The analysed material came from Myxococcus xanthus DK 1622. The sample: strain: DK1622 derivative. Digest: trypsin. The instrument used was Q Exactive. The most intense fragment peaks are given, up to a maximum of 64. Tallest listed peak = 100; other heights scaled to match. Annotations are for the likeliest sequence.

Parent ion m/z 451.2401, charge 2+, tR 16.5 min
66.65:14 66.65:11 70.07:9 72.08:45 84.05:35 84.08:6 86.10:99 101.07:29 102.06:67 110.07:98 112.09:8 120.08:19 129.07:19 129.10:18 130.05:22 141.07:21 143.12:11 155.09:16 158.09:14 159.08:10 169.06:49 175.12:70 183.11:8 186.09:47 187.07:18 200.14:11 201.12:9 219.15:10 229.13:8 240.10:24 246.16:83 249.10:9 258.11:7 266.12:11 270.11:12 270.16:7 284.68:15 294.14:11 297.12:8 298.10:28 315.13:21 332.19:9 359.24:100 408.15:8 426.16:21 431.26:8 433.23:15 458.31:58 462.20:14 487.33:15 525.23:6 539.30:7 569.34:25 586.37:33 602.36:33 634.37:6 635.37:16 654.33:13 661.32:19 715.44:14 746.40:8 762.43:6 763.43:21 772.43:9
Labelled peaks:
72.08 → imm. V
84.05 → imm. E-H2O
86.10 → imm. L/I
101.07 → imm. Q
102.06 → a1
112.09 → imm. R-NH3
158.09 → y1-NH3
159.08 → a2
169.06 → b2-H2O
175.12 → y1
187.07 → b2
229.13 → y2-NH3
240.10 → int(EQ-H2O)
246.16 → y2
258.11 → int(EQ)
297.12 → int(GEQ-H2O)
298.10 → b3-H2O
315.13 → int(GEQ)
359.24 → y3
426.16 → b4-H2O
458.31 → y4
525.23 → b5-H2O
569.34 → y5-NH3
586.37 → y5
772.43 → y7
ID: EGEQVLAR [99%]
Cleavages seen: 7 of 7; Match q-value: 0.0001; Protein match: Non-ribosomal peptide synthase/polyketide synthase (MXAN_4299, Q1D4E9); Position in protein: 2219-2226; Neutral mass: 900.466 Da